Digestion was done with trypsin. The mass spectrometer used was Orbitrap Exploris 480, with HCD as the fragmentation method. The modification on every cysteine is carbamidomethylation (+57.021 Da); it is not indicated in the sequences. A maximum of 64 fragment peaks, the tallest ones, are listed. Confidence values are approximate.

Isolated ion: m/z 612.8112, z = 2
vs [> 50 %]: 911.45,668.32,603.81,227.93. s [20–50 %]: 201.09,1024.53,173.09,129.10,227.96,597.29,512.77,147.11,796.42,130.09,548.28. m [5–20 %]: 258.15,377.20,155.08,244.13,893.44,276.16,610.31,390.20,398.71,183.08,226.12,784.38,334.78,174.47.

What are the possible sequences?
EAIDKAGYTEK (99%)

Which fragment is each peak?
129.10 y(1)-18 | 130.09 y(1)-17 | 147.11 y(1) | 173.09 a(2) | 183.08 b(2)-18 | 201.09 b(2) | 244.13 int(DK) | 258.15 y(2)-18 | 276.16 y(2) | 377.20 y(3) | 390.20 y(7)-17^2+ | 398.71 y(7)^2+ | 512.77 y(9)^2+ | 548.28 y(10)^2+ | 597.29 y(5) | 603.81 prec-18^2+ | 668.32 y(6) | 796.42 y(7) | 893.44 y(8)-18 | 911.45 y(8) | 1024.53 y(9)

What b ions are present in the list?
b2.

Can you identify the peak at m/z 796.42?
m/z: 796.42 | Ion: y(7) | Description: the last 7 residues (KAGYTEK), charge 1+